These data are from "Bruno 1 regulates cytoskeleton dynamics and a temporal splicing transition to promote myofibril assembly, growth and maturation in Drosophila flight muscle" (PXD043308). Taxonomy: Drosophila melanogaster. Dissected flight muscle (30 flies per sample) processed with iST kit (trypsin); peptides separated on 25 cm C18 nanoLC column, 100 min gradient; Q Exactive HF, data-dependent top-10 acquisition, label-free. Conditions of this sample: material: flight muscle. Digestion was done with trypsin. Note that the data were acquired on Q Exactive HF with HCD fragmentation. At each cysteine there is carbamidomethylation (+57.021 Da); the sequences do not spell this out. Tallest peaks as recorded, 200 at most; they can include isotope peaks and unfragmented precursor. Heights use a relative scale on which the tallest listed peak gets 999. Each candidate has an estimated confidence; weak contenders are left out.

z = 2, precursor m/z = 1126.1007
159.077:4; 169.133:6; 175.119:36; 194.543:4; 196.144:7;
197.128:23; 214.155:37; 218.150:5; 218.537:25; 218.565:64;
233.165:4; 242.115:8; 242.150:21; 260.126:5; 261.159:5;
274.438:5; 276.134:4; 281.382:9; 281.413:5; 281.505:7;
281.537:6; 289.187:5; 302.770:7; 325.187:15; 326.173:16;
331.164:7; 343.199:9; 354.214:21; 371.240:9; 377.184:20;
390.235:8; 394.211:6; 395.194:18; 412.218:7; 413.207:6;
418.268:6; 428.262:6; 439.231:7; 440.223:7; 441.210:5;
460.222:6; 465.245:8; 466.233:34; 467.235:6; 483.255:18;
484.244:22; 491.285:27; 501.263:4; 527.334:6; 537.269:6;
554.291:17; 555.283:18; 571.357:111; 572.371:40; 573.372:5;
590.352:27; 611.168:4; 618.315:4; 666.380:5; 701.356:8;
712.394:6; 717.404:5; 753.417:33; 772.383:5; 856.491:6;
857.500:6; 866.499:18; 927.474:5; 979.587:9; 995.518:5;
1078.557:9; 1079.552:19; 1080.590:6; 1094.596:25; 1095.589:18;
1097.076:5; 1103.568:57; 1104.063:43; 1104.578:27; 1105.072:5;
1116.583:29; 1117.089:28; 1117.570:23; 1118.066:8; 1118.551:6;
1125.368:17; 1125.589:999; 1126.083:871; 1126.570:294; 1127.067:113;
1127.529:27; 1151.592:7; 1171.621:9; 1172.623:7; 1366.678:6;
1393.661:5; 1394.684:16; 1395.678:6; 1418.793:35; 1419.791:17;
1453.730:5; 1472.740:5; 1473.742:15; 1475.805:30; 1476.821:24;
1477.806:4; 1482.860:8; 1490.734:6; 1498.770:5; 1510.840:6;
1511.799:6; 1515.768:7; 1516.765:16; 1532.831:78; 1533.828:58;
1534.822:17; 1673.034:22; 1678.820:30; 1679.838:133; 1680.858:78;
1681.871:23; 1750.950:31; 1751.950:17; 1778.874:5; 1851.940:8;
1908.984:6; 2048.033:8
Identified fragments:
218.150,y2 +AK
289.187,y3 +A
390.235,y4 +T
491.285,y5 +T
590.352,y6 +V
753.417,y7 +Y
866.499,y8 +L
979.587,y9 +I
1094.596,y10 +D
1418.793,y13 +PNL
1475.805,y14 +G
1532.831,y15 +G
1750.950,y17 +AF
1908.984,y19 +SA
242.150,b2 +QI
343.199,b3 +T
501.263,b5 +SA
325.187,b3-18
326.173,b3-17
412.218,b4-18
413.207,b4-17
483.255,b5-18
484.244,b5-17
554.291,b6-18
555.283,b6-17
701.356,b7-18
214.155,a2
242.115,internal TSA-18
260.126,internal TSA
276.134,internal AFG
331.164,internal TSAA
377.184,internal SAAF
666.380,internal PNLDIL
1419.791,y13 iso1
1476.821,y14 iso1
1533.828,y15 iso1
1534.822,y15 iso2
1751.950,y17 iso1
Interpretation: QITSAAFGGPNLDILYVTTAAK - very high, 99%
PTMs: none
Intensity explained: 17%
Bond coverage: 15 of 21
Neutral mass: 2250.187 Da